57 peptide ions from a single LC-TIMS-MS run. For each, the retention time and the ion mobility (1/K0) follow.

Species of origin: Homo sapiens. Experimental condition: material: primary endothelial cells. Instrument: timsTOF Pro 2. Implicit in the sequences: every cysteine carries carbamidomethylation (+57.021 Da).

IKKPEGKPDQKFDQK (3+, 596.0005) RT 6.6 min; 1/K0 = 0.847
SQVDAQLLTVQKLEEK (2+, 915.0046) RT 32.3 min; 1/K0 = 1.205
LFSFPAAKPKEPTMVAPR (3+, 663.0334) RT 32.1 min; 1/K0 = 0.997
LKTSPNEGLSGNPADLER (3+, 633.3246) RT 19.2 min; 1/K0 = 0.856
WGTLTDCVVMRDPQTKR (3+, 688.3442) RT 25.6 min; 1/K0 = 0.950
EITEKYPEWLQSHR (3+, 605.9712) RT 23.9 min; 1/K0 = 0.870
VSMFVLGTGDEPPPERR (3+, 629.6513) RT 33.4 min; 1/K0 = 0.832
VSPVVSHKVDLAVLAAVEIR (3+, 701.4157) RT 48.6 min; 1/K0 = 0.995
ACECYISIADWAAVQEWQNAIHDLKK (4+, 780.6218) RT 59.6 min; 1/K0 = 0.962
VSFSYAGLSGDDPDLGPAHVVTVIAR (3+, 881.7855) RT 52.7 min; 1/K0 = 1.001
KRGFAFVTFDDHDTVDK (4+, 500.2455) RT 26.6 min; 1/K0 = 0.821
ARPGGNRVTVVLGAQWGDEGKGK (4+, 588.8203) RT 21.2 min; 1/K0 = 0.920
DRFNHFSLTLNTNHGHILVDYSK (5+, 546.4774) RT 34.9 min; 1/K0 = 0.888
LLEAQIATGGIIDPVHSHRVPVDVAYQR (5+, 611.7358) RT 41.6 min; 1/K0 = 0.940
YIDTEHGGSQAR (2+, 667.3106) RT 6.7 min; 1/K0 = 0.959
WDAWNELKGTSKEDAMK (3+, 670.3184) RT 28.1 min; 1/K0 = 0.926
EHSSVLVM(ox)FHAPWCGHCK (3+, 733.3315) RT 32.1 min; 1/K0 = 0.919
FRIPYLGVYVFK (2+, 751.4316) RT 56.6 min; 1/K0 = 1.055
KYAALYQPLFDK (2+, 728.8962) RT 32.9 min; 1/K0 = 1.037
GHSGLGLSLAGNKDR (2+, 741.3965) RT 14.5 min; 1/K0 = 1.081
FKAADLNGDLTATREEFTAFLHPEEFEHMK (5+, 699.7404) RT 56.0 min; 1/K0 = 0.957
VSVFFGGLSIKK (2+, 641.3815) RT 40.0 min; 1/K0 = 1.006
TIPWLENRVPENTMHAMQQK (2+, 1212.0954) RT 36.5 min; 1/K0 = 1.295
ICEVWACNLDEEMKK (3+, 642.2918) RT 32.6 min; 1/K0 = 0.889
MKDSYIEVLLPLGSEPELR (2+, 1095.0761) RT 55.9 min; 1/K0 = 1.243
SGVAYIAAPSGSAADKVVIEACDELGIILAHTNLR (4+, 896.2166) RT 62.3 min; 1/K0 = 1.117
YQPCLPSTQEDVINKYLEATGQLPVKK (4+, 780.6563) RT 49.4 min; 1/K0 = 0.993
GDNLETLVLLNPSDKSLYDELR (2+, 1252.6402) RT 55.9 min; 1/K0 = 1.416
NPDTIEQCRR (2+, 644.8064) RT 7.0 min; 1/K0 = 0.944
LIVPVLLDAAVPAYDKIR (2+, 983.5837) RT 59.0 min; 1/K0 = 1.300
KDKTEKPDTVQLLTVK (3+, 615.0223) RT 18.1 min; 1/K0 = 0.859
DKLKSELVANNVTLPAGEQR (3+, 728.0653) RT 25.3 min; 1/K0 = 0.908
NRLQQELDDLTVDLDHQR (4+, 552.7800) RT 45.0 min; 1/K0 = 0.835
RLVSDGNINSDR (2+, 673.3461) RT 9.2 min; 1/K0 = 0.990
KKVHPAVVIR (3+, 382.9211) RT 7.4 min; 1/K0 = 0.783
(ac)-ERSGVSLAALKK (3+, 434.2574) RT 18.1 min; 1/K0 = 0.750
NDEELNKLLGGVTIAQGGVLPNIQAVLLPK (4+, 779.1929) RT 62.0 min; 1/K0 = 1.054
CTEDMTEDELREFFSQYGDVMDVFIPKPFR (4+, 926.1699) RT 63.3 min; 1/K0 = 1.086
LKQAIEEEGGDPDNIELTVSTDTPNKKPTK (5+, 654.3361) RT 23.8 min; 1/K0 = 0.909
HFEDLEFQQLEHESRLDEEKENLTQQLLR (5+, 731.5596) RT 46.2 min; 1/K0 = 0.945
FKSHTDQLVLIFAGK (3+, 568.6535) RT 37.7 min; 1/K0 = 0.839
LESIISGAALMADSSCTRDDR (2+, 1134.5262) RT 39.7 min; 1/K0 = 1.388
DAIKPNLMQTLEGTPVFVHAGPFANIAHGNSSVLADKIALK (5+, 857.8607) RT 57.4 min; 1/K0 = 1.120
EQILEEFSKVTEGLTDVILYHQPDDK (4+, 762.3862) RT 62.6 min; 1/K0 = 0.989
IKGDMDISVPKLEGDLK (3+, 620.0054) RT 34.8 min; 1/K0 = 0.934
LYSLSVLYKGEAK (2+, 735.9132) RT 32.6 min; 1/K0 = 1.093
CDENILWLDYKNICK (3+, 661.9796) RT 43.8 min; 1/K0 = 0.922
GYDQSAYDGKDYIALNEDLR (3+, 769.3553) RT 32.7 min; 1/K0 = 1.013
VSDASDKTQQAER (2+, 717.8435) RT 5.6 min; 1/K0 = 0.970
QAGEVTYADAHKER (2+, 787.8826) RT 7.1 min; 1/K0 = 1.087
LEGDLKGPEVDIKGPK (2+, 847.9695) RT 21.0 min; 1/K0 = 1.095
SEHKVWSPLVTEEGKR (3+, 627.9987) RT 15.6 min; 1/K0 = 0.921
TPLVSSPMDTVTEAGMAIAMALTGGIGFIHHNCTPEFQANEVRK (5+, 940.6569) RT 64.1 min; 1/K0 = 1.114
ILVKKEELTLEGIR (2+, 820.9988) RT 27.4 min; 1/K0 = 1.116
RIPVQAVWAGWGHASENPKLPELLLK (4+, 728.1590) RT 52.8 min; 1/K0 = 0.995
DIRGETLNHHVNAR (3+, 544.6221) RT 8.9 min; 1/K0 = 0.847
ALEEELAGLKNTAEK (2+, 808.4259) RT 27.3 min; 1/K0 = 1.102